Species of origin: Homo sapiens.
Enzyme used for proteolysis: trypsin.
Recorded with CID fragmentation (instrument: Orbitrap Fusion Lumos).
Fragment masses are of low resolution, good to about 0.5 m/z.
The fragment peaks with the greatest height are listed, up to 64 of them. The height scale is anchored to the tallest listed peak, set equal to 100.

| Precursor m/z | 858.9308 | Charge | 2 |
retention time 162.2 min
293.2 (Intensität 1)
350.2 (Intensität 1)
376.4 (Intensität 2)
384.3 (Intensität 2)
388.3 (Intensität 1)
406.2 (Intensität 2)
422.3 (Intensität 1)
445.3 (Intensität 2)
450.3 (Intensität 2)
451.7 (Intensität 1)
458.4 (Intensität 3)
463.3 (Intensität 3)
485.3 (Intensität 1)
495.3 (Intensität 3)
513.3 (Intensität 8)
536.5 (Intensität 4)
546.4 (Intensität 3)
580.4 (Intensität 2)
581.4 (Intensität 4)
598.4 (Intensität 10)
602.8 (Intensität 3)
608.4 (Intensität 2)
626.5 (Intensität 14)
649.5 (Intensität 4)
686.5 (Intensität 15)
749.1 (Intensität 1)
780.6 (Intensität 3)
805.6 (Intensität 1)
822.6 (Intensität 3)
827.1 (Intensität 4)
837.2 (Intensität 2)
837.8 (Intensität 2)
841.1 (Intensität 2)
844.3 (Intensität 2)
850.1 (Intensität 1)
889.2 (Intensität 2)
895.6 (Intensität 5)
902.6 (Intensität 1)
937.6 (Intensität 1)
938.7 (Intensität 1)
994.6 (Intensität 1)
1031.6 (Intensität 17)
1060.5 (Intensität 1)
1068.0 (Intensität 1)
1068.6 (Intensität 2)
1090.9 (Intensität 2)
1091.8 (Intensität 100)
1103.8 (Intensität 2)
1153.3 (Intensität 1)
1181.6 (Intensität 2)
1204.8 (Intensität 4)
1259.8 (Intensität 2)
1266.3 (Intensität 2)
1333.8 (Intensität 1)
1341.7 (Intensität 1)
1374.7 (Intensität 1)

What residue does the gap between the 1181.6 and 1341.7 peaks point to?
Taking the difference yields 160.1, in agreement with cysteine (C) with carbamidomethylation, residue mass 160.0.

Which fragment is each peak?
{"y_2": 536.5, "y_3": 649.5, "y_4": 780.6, "y_5": 895.6, "y_7": 1091.8, "y_7^2+": 546.4, "y_8": 1204.8, "b_4": 513.3, "b_5": 626.5, "b_7": 822.6, "b_9": 1068.6, "b_10": 1181.6, "b_11": 1341.7, "b_4-H2O": 495.3, "b_5-H2O": 608.4, "a_5": 598.4}

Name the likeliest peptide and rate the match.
{"YGYEIPVDMLC[+57.0215]K[+229.1629]": 0.99}

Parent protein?
Proteasome subunit alpha type-6 (PSMA6, P60900), residues 105 to 116.